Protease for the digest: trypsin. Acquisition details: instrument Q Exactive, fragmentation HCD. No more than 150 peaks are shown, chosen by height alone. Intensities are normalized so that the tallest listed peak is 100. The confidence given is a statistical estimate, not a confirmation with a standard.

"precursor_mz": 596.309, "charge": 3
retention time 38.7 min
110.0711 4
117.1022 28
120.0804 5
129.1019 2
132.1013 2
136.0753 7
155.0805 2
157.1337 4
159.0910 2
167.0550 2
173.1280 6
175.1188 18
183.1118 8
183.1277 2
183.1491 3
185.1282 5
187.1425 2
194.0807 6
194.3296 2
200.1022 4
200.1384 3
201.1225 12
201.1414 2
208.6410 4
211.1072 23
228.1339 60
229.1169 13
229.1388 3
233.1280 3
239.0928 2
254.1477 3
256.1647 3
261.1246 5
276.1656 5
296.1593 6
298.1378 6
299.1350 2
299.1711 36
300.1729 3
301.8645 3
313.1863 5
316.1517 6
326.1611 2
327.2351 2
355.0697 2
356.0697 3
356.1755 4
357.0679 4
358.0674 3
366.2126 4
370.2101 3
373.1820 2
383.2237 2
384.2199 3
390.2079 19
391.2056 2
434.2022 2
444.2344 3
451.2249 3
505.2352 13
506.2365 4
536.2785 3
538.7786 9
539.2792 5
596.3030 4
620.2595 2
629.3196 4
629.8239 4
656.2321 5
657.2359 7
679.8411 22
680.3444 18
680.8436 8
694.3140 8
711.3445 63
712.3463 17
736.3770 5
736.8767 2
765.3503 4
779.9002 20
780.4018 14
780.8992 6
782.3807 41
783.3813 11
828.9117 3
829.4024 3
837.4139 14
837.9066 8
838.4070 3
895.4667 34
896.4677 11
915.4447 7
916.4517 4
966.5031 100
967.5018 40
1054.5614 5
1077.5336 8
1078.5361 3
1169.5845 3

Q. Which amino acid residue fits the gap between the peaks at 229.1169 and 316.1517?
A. Gap: 87.0348 | Match: serine (S) | Residue mass: 87.0320

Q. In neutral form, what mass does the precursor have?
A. (m/z − 1.00728) × 3 = 1785.905 Da.

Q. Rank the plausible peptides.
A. LDSITWRPVVDN[+0.9840]NTR (confidence 98%)

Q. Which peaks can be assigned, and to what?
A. 211.1072: b(2)-H2O, 679.8411: y(11)^2, 779.9002: y(13)^2, 390.2079: y(3), 175.1188: y(1), 680.3444: y(11)^2 iso1, 780.4018: y(13)^2 iso1, 837.4139: y(14)^2, 229.1169: b(2), 505.2352: y(4), 201.1225: a(2), 680.8436: y(11)^2 iso2, 915.4447: y(8), 316.1517: b(3), 780.8992: y(13)^2 iso2, 298.1378: b(3)-H2O, 276.1656: y(2), 736.3770: y(12)^2, 629.8239: y(10)^2 iso1, 629.3196: y(10)^2, 506.2365: y(4) iso1, 916.4517: y(8) iso1, 596.3030: prec^3, 444.2344: int. TWR, 536.2785: y(9)^2, 373.1820: y(3)-NH3, 736.8767: y(12)^2 iso1, 159.0910: immonium W, 620.2595: y(5)

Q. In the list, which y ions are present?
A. y1, y2, y3, y4, y5, y8, y9, y10, y11, y12, y13 and y14.

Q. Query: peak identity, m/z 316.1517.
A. You are looking at b(3) at m/z 316.1517, which corresponds to the first 3 residues (LDS), charge 1+.

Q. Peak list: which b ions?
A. b2 and b3.